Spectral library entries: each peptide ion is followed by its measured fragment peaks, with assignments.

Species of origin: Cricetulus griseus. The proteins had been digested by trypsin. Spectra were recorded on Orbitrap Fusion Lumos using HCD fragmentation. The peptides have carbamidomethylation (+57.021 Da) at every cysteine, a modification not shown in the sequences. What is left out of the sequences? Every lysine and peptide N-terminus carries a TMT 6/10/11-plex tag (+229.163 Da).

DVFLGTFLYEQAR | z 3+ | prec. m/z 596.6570
m/z: 120.0810, abundance: 602, ion: immonium F
m/z: 136.0759, abundance: 184, ion: immonium Y
m/z: 158.0926, abundance: 56, ion: y(1)-NH3
m/z: 159.0919, abundance: 21
m/z: 175.1192, abundance: 178, ion: y(1)
m/z: 178.2591, abundance: 45
m/z: 203.1181, abundance: 21
m/z: 221.1288, abundance: 63, ion: internal TF-CO
m/z: 229.1299, abundance: 52, ion: y(2)-NH3
m/z: 230.1706, abundance: 120, ion: whole tag
m/z: 233.1652, abundance: 65, ion: internal FL-CO
m/z: 240.0983, abundance: 43, ion: internal EQ-H2O
m/z: 246.1565, abundance: 64, ion: y(2)
m/z: 248.1812, abundance: 30
m/z: 249.1237, abundance: 23, ion: internal TF
m/z: 249.1602, abundance: 58, ion: internal LY-CO
m/z: 254.1504, abundance: 29
m/z: 258.1089, abundance: 29, ion: internal EQ
m/z: 260.1398, abundance: 112
m/z: 261.1601, abundance: 27, ion: internal FL
m/z: 265.1188, abundance: 50, ion: internal YE-CO
m/z: 273.2128, abundance: 24
m/z: 277.1552, abundance: 30, ion: internal LY
m/z: 288.1349, abundance: 34
m/z: 293.1137, abundance: 55, ion: internal YE
m/z: 339.1784, abundance: 44
m/z: 340.1626, abundance: 43
m/z: 345.1981, abundance: 225, ion: b(1)
m/z: 357.1893, abundance: 57, ion: y(3)-NH3
m/z: 373.2243, abundance: 22
m/z: 374.2158, abundance: 188, ion: y(3)
m/z: 390.7148, abundance: 24
m/z: 416.2711, abundance: 140, ion: a(2)
m/z: 421.1723, abundance: 53, ion: internal YEQ
m/z: 443.2628, abundance: 27
m/z: 444.2660, abundance: 503, ion: b(2)
m/z: 482.2797, abundance: 133
m/z: 485.2480, abundance: 46, ion: y(4)-H2O
m/z: 486.2320, abundance: 23, ion: y(4)-NH3
m/z: 497.3298, abundance: 68
m/z: 503.2587, abundance: 311, ion: y(4)
m/z: 563.3403, abundance: 141, ion: a(3)
m/z: 590.3324, abundance: 43
m/z: 591.3349, abundance: 999, ion: b(3)
m/z: 649.2952, abundance: 56, ion: y(5)-NH3
m/z: 666.3214, abundance: 986, ion: y(5)
m/z: 676.4243, abundance: 84, ion: a(4)
m/z: 704.4190, abundance: 380, ion: b(4)
m/z: 729.4357, abundance: 38
m/z: 761.4405, abundance: 444, ion: b(5)
m/z: 762.3804, abundance: 26, ion: y(6)-NH3
m/z: 779.4058, abundance: 503, ion: y(6)
m/z: 818.4623, abundance: 92
m/z: 834.4935, abundance: 113, ion: a(6)
m/z: 844.4779, abundance: 453, ion: b(6)-H2O
m/z: 862.4886, abundance: 286, ion: b(6)
m/z: 926.4745, abundance: 189, ion: y(7)
m/z: 963.5515, abundance: 42
m/z: 981.5618, abundance: 50, ion: a(7)
m/z: 991.5466, abundance: 64, ion: b(7)-H2O
m/z: 1009.5568, abundance: 73, ion: b(7)
m/z: 1027.5219, abundance: 33, ion: y(8)
m/z: 1066.5327, abundance: 40, ion: y(9)-H2O
m/z: 1084.5430, abundance: 79, ion: y(9)
Certainty: almost certain

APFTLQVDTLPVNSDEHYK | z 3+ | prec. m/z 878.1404
m/z: 120.0809, abundance: 44, ion: immonium F
m/z: 169.1337, abundance: 164, ion: internal PV-CO
m/z: 175.1191, abundance: 52
m/z: 178.2593, abundance: 110
m/z: 183.1129, abundance: 50
m/z: 197.1286, abundance: 104, ion: internal PV
m/z: 217.0821, abundance: 69, ion: internal DT
m/z: 230.1704, abundance: 687, ion: whole tag
m/z: 242.1502, abundance: 133, ion: internal LQ
m/z: 245.1288, abundance: 53, ion: internal PF
m/z: 248.1811, abundance: 212
m/z: 273.2127, abundance: 171, ion: a(1)
m/z: 298.1402, abundance: 78
m/z: 301.2078, abundance: 375, ion: b(1)
m/z: 311.1718, abundance: 75, ion: internal PVN
m/z: 314.6869, abundance: 99
m/z: 323.6924, abundance: 59
m/z: 325.1513, abundance: 44
m/z: 328.1663, abundance: 48, ion: internal PFT-H2O
m/z: 338.7036, abundance: 90, ion: y(3)++
m/z: 343.1623, abundance: 51, ion: internal QVD
m/z: 346.1770, abundance: 79, ion: internal PFT
m/z: 371.2294, abundance: 180
m/z: 376.2768, abundance: 503, ion: y(1)
m/z: 380.2348, abundance: 82
m/z: 513.2316, abundance: 78, ion: internal PVNSD
m/z: 517.3351, abundance: 64, ion: a(3)
m/z: 539.3404, abundance: 698, ion: y(2)
m/z: 545.3298, abundance: 277, ion: b(3)
m/z: 561.2761, abundance: 89, ion: y(7)++
m/z: 583.2117, abundance: 46
m/z: 587.3196, abundance: 63, ion: internal PFTLQ
m/z: 602.3507, abundance: 76
m/z: 618.3823, abundance: 85, ion: a(4)
m/z: 628.3666, abundance: 353, ion: b(4)-H2O
m/z: 642.2745, abundance: 46, ion: internal PVNSDE
m/z: 646.3772, abundance: 999, ion: b(4)
m/z: 659.3364, abundance: 114, ion: y(9)++
m/z: 676.3990, abundance: 393, ion: y(3)
m/z: 731.4666, abundance: 128, ion: a(5)
m/z: 732.3561, abundance: 45
m/z: 741.4508, abundance: 82, ion: b(5)-H2O
m/z: 751.3380, abundance: 79
m/z: 759.4612, abundance: 624, ion: b(5)
m/z: 776.4885, abundance: 69
m/z: 779.3332, abundance: 107
m/z: 787.4307, abundance: 89, ion: y(4)-H2O
m/z: 805.4418, abundance: 274, ion: y(4)
m/z: 859.5255, abundance: 86, ion: a(6)
m/z: 887.5201, abundance: 712, ion: b(6)
m/z: 920.4689, abundance: 102, ion: y(5)
m/z: 942.3965, abundance: 57
m/z: 986.5889, abundance: 116, ion: b(7)
m/z: 1007.5007, abundance: 151, ion: y(6)
m/z: 1101.6156, abundance: 330, ion: b(8)
m/z: 1104.5193, abundance: 49, ion: y(7)-NH3
m/z: 1121.5436, abundance: 190, ion: y(7)
m/z: 1158.6437, abundance: 62
m/z: 1184.6523, abundance: 164, ion: b(9)-H2O
m/z: 1202.6635, abundance: 162, ion: b(9)
m/z: 1220.6128, abundance: 88, ion: y(8)
m/z: 1299.6531, abundance: 47, ion: y(9)-H2O
m/z: 1300.6467, abundance: 68, ion: y(9)-NH3
m/z: 1317.6653, abundance: 470, ion: y(9)
Certainty: almost certain

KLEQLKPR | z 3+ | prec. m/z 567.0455
m/z: 156.1232, abundance: 64
m/z: 158.1363, abundance: 66
m/z: 173.1497, abundance: 51
m/z: 175.1191, abundance: 80, ion: y(1)
m/z: 176.1599, abundance: 44
m/z: 178.2616, abundance: 325
m/z: 188.1598, abundance: 34
m/z: 230.1705, abundance: 556, ion: whole tag
m/z: 248.1811, abundance: 236
m/z: 255.1456, abundance: 55, ion: y(2)-NH3
m/z: 272.1721, abundance: 96, ion: y(2)
m/z: 280.2206, abundance: 92
m/z: 294.2182, abundance: 83, ion: b(1)++
m/z: 336.7631, abundance: 49
m/z: 350.7607, abundance: 34, ion: b(2)++
m/z: 367.2303, abundance: 31
m/z: 376.2767, abundance: 127
m/z: 401.2838, abundance: 53
m/z: 415.2813, abundance: 91, ion: b(3)++
m/z: 435.7899, abundance: 112, ion: y(5)++
m/z: 467.3006, abundance: 47
m/z: 468.3034, abundance: 98
m/z: 473.3287, abundance: 43
m/z: 476.6570, abundance: 65
m/z: 479.3108, abundance: 61, ion: b(4)++
m/z: 514.6729, abundance: 38
m/z: 515.0115, abundance: 130
m/z: 534.8638, abundance: 160
m/z: 544.3661, abundance: 48
m/z: 547.0348, abundance: 121
m/z: 553.0389, abundance: 60
m/z: 561.0403, abundance: 59, ion: p-H2O+++
m/z: 561.3701, abundance: 499, ion: p-NH3+++
m/z: 587.4291, abundance: 58, ion: b(1)
m/z: 635.9182, abundance: 76
m/z: 692.9387, abundance: 32
m/z: 693.9526, abundance: 31
m/z: 694.4554, abundance: 35
m/z: 700.4847, abundance: 44
m/z: 703.0990, abundance: 64
m/z: 714.4822, abundance: 95, ion: b(6)++
m/z: 735.4828, abundance: 101
m/z: 741.4857, abundance: 33
m/z: 742.5125, abundance: 39, ion: y(4)
m/z: 762.4880, abundance: 116
m/z: 762.9879, abundance: 212
m/z: 771.0011, abundance: 274
m/z: 771.5008, abundance: 999
m/z: 829.5558, abundance: 74, ion: b(3)
m/z: 870.5730, abundance: 75, ion: y(5)
m/z: 957.6110, abundance: 37, ion: b(4)
m/z: 975.5856, abundance: 54
m/z: 977.5946, abundance: 53
m/z: 999.6157, abundance: 67, ion: y(6)
m/z: 1070.6974, abundance: 44, ion: b(5)
m/z: 1087.7251, abundance: 44
m/z: 1112.6992, abundance: 98, ion: y(7)
m/z: 1270.8274, abundance: 32
m/z: 1367.8433, abundance: 46
m/z: 1371.8624, abundance: 42
m/z: 1382.8689, abundance: 58
m/z: 1384.8654, abundance: 231
m/z: 1388.8888, abundance: 149
m/z: 1390.8837, abundance: 89
Certainty: almost certain

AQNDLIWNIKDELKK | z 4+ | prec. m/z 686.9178
m/z: 155.1264, abundance: 69
m/z: 159.0921, abundance: 284, ion: immonium W
m/z: 173.1500, abundance: 80
m/z: 175.1194, abundance: 58
m/z: 178.2636, abundance: 68
m/z: 186.1534, abundance: 59
m/z: 230.1709, abundance: 999, ion: whole tag
m/z: 248.1815, abundance: 172
m/z: 273.2132, abundance: 147, ion: a(1)
m/z: 301.2082, abundance: 181, ion: b(1)
m/z: 301.2446, abundance: 59
m/z: 329.6728, abundance: 75
m/z: 343.2556, abundance: 55
m/z: 376.2772, abundance: 325, ion: y(1)
m/z: 423.8134, abundance: 116, ion: y(3)++
m/z: 429.2669, abundance: 164, ion: b(2)
m/z: 488.3355, abundance: 311, ion: y(4)++
m/z: 512.7629, abundance: 67
m/z: 543.3107, abundance: 92, ion: b(3)
m/z: 545.8490, abundance: 90, ion: y(5)++
m/z: 559.0302, abundance: 67, ion: y(8)+++
m/z: 616.2979, abundance: 62
m/z: 621.0566, abundance: 194, ion: y(9)+++
m/z: 658.3372, abundance: 999, ion: b(4)
m/z: 658.7521, abundance: 51, ion: y(10)+++
m/z: 682.6636, abundance: 144, ion: p-NH3++++
m/z: 682.9136, abundance: 196, ion: p-NH3++++ M+1
m/z: 696.4464, abundance: 113, ion: y(11)+++
m/z: 724.4778, abundance: 209, ion: y(6)++
m/z: 733.5350, abundance: 74, ion: y(2)
m/z: 771.4211, abundance: 654, ion: b(5)
m/z: 781.0201, abundance: 144, ion: y(7)++
m/z: 796.4706, abundance: 62
m/z: 815.4901, abundance: 51, ion: y(14)+++
m/z: 821.5436, abundance: 64
m/z: 827.9903, abundance: 62, ion: b(10)++
m/z: 838.0415, abundance: 299, ion: y(8)++
m/z: 839.1686, abundance: 111
m/z: 846.6196, abundance: 54, ion: y(3)
m/z: 852.5173, abundance: 62
m/z: 854.0226, abundance: 112
m/z: 856.5123, abundance: 65, ion: a(6)
m/z: 857.5081, abundance: 142
m/z: 858.5100, abundance: 172
m/z: 862.8475, abundance: 258
m/z: 863.1818, abundance: 588
m/z: 884.5059, abundance: 535, ion: b(6)
m/z: 889.5002, abundance: 55
m/z: 931.0814, abundance: 421, ion: y(9)++
m/z: 950.0248, abundance: 57, ion: b(12)++
m/z: 967.1068, abundance: 63
m/z: 975.6621, abundance: 98, ion: y(4)
m/z: 987.6234, abundance: 117, ion: y(10)++
m/z: 1070.5846, abundance: 81, ion: b(7)
m/z: 1090.6888, abundance: 103, ion: y(5)
m/z: 1184.6273, abundance: 105, ion: b(8)
m/z: 1214.7009, abundance: 111
m/z: 1215.7008, abundance: 168
m/z: 1217.7076, abundance: 152
m/z: 1218.7073, abundance: 250
m/z: 1293.8275, abundance: 64
m/z: 1520.9541, abundance: 55
m/z: 1704.0302, abundance: 60
m/z: 1707.0347, abundance: 73
Certainty: almost certain